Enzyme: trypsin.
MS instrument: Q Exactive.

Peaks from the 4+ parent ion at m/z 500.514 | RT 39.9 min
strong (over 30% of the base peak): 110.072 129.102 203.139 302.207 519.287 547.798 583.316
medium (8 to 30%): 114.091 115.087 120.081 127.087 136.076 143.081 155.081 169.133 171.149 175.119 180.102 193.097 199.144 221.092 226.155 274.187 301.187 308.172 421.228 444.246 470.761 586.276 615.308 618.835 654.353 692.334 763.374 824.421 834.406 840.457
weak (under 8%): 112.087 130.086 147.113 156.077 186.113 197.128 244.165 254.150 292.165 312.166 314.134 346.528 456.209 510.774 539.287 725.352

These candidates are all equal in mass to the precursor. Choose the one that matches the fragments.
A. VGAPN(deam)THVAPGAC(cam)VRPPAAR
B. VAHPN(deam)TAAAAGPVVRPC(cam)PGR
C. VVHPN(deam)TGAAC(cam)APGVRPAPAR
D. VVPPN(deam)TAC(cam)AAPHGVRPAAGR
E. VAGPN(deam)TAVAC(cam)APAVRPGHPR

VAHPN(deam)TAAAAGPVVRPC(cam)PGR (B). Matching b and y ions: 1 for A, 14 for B, 2 for C, 2 for D and 1 for E.

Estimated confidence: 95%
Annotated peaks: 175.119 = y1, 586.276 = y5, 421.228 = y7²⁺, 470.761 = y8²⁺, 519.287 = y9²⁺, 346.528 = y9³⁺, 547.798 = y10²⁺, 583.316 = y11²⁺, 618.835 = y12²⁺, 654.353 = y13²⁺, 308.172 = b3, 692.334 = b7, 763.374 = b8, 834.406 = b9, 312.166 = y3-NH3, 725.352 = y6-NH3, 824.421 = y7-NH3, 510.774 = y9-NH3²⁺, 539.287 = y10-NH3²⁺, 254.150 = int. GPV, 314.134 = int. PN(deam)T, 456.209 = int. PN(deam)TAA, 110.072 = H immonium, 112.087 = R-NH3 immonium